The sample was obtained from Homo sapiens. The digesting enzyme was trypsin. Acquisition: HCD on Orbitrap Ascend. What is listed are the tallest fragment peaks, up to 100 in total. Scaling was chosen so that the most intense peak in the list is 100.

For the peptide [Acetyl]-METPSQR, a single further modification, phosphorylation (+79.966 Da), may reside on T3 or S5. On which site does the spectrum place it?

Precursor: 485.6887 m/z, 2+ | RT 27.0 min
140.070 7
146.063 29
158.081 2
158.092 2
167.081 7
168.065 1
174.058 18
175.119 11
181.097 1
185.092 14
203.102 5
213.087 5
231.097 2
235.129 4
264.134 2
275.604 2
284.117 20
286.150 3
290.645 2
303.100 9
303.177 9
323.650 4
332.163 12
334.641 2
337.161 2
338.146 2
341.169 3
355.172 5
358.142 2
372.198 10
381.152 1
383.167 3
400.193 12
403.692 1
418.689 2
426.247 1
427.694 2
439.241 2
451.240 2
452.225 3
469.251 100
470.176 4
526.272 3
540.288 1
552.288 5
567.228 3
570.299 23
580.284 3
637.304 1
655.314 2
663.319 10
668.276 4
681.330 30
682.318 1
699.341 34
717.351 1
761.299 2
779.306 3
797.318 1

What is seen for y4++ at 284.117, y3+ at 470.176 and y4+ at 567.228 fits S5 and does not fit T3. It is on S5, making the peptide [Acetyl]-METPS[Phospho]QR.

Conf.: 99%
Peak annotations: 146.063 is a1+, 158.092 is y1-NH3+, 174.058 is b1+, 175.119 is y1+, 203.102 is ET-CO internal, 213.087 is ET-H2O internal, 231.097 is ET internal, 235.129 is y4-H3PO4++, 275.604 is y4-NH3++, 284.117 is y4++, 286.150 is y2-NH3+, 303.100 is b2+, 303.177 is y2+, 334.641 is y5++, 372.198 is y3-H3PO4+, 469.251 is y4-H3PO4+, 470.176 is y3+, 567.228 is y4+, 570.299 is y5-H3PO4+, 668.276 is y5+, 699.341 is y6-H3PO4+, 779.306 is y6-H2O+, 797.318 is y6+